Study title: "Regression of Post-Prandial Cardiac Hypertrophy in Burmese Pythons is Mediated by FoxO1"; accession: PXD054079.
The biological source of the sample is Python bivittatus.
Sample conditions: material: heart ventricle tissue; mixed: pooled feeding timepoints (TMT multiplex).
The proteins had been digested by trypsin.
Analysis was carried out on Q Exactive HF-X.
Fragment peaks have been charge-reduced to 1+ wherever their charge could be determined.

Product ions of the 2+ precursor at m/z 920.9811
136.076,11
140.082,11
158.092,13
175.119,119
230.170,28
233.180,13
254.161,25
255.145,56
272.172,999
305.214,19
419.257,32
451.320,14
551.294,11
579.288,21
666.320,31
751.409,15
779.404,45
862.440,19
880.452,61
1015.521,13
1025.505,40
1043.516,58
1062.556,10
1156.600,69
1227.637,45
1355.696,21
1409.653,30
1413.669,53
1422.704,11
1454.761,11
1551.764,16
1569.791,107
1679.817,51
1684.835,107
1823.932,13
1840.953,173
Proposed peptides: {"[TMTpro]-NC[Carbamidomethyl]SLTYLAQVDPR": 0.99}
PTMs: a TMTpro tag on the N-terminus and carbamidomethylation on C2
Monoisotopic mass: 1839.9474 Da
Precursor mass error: +0.1 ppm
Intensity explained: 86%
Bond coverage: 12 of 12
Source protein: START domain-containing protein 10 (STARD10, A0A9F2N948)
Location: 155-167
Stretches of unproven order: none
Peak identities:
136.076 → imm. Y
158.092 → y1-NH3
175.119 → y1
254.161 → y2-H2O
255.145 → y2-NH3
272.172 → y2
305.214 → whole tag
419.257 → b1
551.294 → a2
579.288 → b2
666.320 → b3
751.409 → a4
779.404 → b4
862.440 → b5-H2O
880.452 → b5
1015.521 → a6
1025.505 → b6-H2O
1043.516 → b6
1062.556 → y9
1156.600 → b7
1227.637 → b8
1355.696 → b9
1422.704 → y12
1454.761 → b10
1569.791 → b11
1840.953 → precursor